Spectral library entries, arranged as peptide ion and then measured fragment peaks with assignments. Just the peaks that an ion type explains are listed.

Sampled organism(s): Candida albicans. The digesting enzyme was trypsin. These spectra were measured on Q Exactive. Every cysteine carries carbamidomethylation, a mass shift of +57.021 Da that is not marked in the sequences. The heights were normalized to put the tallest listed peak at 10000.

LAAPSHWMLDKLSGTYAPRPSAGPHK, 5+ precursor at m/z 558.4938
1425.725 (10000) "y14"
2533.278 (8940) "y23"
1538.812 (4204) "y15"
1338.688 (2908) "y13"
2515.264 (2632) "y23-18"
2212.136 (2358) "y20"
1407.718 (2148) "y14-18"
946.519 (1543) "y9"
1180.608 (1106) "y11"
1520.790 (1005) "y15-18"
2349.200 (917) "y21"
2351.235 (859) "b22"
1017.558 (818) "y10"
1302.673 (806) "y24^2"
1781.936 (779) "y17"
226.119 (644) "internal AGP"
882.458 (600) "y17-18^2"
1666.918 (529) "y16"
752.356 (475) "internal PSHWML"
322.154 (468) "internal PSH"
Certainty: near certain

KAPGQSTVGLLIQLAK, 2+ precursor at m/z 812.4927
1424.857 (10000) "y14"
1623.977 (6719) "prec"
855.569 (3823) "y8"
129.102 (2021) "y1-18"
1052.614 (1752) "b11"
954.638 (1597) "y9"
283.141 (1570) "internal PGQ"
1055.675 (1489) "y10"
1142.711 (1410) "y11"
1327.797 (1366) "y13"
685.461 (1004) "y6"
1495.892 (932) "y15"
939.527 (925) "b10"
331.233 (893) "y3"
459.296 (859) "y4"
218.150 (776) "y2"
1165.703 (768) "b12"
147.113 (722) "y1"
1407.833 (655) "y14-17"
572.378 (632) "y5"
552.281 (603) "b6-17"
1293.738 (603) "b13"
442.267 (501) "y4-17"
201.123 (385) "y2-17"
242.149 (369) "internal IQ"
200.139 (353) "b2"
570.290 (344) "internal PGQSTV"
370.172 (334) "internal PGQS"
826.453 (315) "b9"
583.356 (303) "b12^2"
655.387 (302) "y13-18^2"
355.234 (283) "internal LIQ"
130.087 (282) "y1-17"
769.421 (269) "b8"
627.383 (229) "y12-17^2"
216.099 (203) "internal QS"
169.097 (201) "internal AP"
441.285 (190) "y4-18"
Certainty: near certain